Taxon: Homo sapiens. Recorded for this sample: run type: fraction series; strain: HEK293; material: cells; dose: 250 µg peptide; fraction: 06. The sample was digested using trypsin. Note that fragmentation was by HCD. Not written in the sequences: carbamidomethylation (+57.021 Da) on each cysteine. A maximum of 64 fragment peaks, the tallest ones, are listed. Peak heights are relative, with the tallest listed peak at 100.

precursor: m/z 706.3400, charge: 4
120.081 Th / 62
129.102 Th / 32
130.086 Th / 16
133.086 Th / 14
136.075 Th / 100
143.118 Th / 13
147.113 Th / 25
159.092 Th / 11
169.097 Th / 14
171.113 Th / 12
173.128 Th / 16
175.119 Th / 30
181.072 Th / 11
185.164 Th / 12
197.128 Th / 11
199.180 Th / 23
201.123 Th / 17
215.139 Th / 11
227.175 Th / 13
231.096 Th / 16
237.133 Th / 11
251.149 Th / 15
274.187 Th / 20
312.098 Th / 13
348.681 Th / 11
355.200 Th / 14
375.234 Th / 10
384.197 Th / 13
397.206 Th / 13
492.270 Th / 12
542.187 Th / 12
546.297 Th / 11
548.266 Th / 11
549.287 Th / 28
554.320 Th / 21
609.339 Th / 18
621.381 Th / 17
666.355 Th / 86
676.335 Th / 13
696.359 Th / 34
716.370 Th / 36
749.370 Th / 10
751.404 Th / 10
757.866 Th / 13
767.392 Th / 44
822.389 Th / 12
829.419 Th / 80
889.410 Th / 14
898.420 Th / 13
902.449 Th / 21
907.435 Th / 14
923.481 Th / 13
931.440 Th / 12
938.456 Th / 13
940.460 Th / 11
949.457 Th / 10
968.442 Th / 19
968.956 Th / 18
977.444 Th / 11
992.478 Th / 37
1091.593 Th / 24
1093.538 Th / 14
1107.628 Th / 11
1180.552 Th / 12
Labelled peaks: y1+ +R at 175.12, y3+ +VT at 375.23, y5+ +SF at 609.34, y6+ +G at 666.36, y7+ +Y at 829.42, y8+ +Y at 992.48, y9+ +T at 1093.54, y10+ +S at 1180.55, y15++ at 907.44, b1+ +(carb)-H at 181.07, b11++ at 676.34, b12++ +Y at 757.87, b13+++ +Q at 548.27, y15-H2O++ at 898.42, int VT-CO at 173.13, int VT at 201.12, int HV at 237.13, int HL at 251.15, immonium F at 120.08, immonium Y at 136.08, immonium W at 159.09
Plausible peptides:
* (carb)-HVNIDHLHVGWYQSTYYGSFVTR (confidence 99%)
PTMs: carbamylation on the N-terminus
Theoretical neutral mass: 2821.3361 Da
Mass error: -1.8 ppm
Intensity explained: 45%
Protein's organism: Homo sapiens
Neutral mass: 2821.331 Da
Order taken from the database: V2-H8, V9-W11, S19-F20, V21-T22